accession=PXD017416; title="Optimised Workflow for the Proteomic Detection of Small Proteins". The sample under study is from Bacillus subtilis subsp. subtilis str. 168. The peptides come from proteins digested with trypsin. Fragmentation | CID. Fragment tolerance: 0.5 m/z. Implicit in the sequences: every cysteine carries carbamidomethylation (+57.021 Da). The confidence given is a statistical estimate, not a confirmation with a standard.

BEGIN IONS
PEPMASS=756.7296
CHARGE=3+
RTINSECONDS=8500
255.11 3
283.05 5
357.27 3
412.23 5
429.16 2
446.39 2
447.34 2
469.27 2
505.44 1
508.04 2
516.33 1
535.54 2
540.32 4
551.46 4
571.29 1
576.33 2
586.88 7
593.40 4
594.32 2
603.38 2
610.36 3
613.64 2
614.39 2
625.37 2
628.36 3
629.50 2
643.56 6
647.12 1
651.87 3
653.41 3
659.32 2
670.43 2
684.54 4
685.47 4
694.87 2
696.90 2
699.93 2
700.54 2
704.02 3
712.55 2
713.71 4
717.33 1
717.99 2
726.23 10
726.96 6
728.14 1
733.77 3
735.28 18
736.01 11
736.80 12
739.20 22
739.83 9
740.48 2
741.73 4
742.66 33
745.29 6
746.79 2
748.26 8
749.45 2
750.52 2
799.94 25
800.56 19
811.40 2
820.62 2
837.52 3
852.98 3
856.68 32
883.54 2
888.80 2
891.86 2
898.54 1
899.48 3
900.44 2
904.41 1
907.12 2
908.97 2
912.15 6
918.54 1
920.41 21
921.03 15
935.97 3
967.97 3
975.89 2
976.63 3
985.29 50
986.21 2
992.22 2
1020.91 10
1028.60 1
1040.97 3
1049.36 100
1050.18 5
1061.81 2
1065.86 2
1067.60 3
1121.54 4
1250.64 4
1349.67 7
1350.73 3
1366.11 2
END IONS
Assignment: (carb)-QGAEQIEAILASFRQNPPQK (0.70); else none of these (0.30)
Interpreted peaks: 283.05 b3-NH3, 412.23 b4-NH3, 586.88 y10++, 643.56 y11++, 735.28 y13++, 799.94 y14++, 856.68 y15++, 920.41 y16++, 985.29 y17++, 1020.91 y18++, 1049.36 y19++